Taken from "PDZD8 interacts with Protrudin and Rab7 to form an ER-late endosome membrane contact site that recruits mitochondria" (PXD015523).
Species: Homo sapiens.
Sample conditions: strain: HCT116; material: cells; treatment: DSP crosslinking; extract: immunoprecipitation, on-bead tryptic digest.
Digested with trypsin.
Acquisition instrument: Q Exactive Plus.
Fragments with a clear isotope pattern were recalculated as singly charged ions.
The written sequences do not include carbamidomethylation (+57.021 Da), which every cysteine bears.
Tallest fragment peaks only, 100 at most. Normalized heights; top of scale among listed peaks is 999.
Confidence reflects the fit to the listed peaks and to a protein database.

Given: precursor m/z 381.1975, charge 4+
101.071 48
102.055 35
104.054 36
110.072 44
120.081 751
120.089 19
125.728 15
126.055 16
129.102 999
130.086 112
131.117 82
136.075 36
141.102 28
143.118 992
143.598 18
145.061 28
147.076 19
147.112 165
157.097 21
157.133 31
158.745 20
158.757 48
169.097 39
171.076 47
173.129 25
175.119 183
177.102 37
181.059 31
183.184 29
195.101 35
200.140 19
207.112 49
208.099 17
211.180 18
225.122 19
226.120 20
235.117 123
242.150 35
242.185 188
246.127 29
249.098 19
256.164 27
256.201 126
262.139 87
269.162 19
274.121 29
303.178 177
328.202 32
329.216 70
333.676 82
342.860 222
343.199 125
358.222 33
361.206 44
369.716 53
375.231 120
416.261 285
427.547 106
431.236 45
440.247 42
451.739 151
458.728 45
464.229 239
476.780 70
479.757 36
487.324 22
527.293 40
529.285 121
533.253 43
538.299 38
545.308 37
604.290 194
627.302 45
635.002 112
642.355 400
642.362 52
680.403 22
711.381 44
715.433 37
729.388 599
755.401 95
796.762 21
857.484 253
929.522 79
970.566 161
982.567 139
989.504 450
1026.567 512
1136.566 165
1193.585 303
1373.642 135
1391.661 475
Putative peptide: IQSGFSFKEHVDK (0.99)
Formula: C69H104N18O21
Calculated monoisotopic mass: 1520.7623 Da
Bonds covered: 10 of 12
Species: Homo sapiens
Precursor neutral mass: 1520.761 Da
Peak identities:
y1-H2O	129.102
immonium F	120.081
y12-NH3	1391.661
y8	989.504
y10	1193.585
y1	147.112
y9	1136.566
y7++	451.739
y3-H2O	343.199
y1-NH3	130.086
y11+++	427.547
y6	755.401
y2	262.139
immonium Q	101.071
y5	627.302
immonium H	110.072
y3	361.206
immonium E	102.055
b2	242.150
b2-NH3	225.122